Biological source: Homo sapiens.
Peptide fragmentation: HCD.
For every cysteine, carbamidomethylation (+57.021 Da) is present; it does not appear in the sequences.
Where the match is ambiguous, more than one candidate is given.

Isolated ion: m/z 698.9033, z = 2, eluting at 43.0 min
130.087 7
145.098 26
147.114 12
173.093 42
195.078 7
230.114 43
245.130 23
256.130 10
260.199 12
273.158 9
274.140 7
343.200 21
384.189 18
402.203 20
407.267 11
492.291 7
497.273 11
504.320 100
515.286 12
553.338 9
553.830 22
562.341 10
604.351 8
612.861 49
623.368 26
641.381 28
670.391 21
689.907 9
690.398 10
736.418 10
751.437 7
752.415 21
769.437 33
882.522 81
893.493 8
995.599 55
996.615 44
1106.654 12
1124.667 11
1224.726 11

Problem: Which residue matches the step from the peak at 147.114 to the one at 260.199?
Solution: Observed difference: 113.085. Matching residue: leucine or isoleucine (L/I). Residue mass: 113.084.

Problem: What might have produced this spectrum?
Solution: {"TATQLLQHPFIK": "high"}

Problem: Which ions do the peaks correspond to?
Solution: {"147.114": "y1+", "260.199": "y2+", "407.267": "y3+", "504.320": "y4+", "641.381": "y5+", "769.437": "y6+", "882.522": "y7+", "995.599": "y8+", "562.341": "y9++", "1224.726": "y10+", "612.861": "y10++", "173.093": "b2+", "274.140": "b3+", "402.203": "b4+", "515.286": "b5+", "893.493": "b8+", "130.087": "y1-NH3+", "752.415": "y6-NH3+", "1106.654": "y9-NH3+", "553.830": "y9-NH3++", "604.351": "y10-NH3++", "256.130": "b3-H2O+", "384.189": "b4-H2O+", "497.273": "b5-H2O+", "145.098": "a2+", "689.907": "p-H2O++", "690.398": "p-NH3++", "230.114": "int(TQ)", "245.130": "int(PF)", "343.200": "int(TQL)"}

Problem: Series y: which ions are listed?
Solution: y1, y2, y3, y4, y5, y6, y7, y8, y9 and y10.

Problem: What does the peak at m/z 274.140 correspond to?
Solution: Ion: b3+. m/z: 274.140. Corresponds to the first 3 residues (TAT), charge 1+.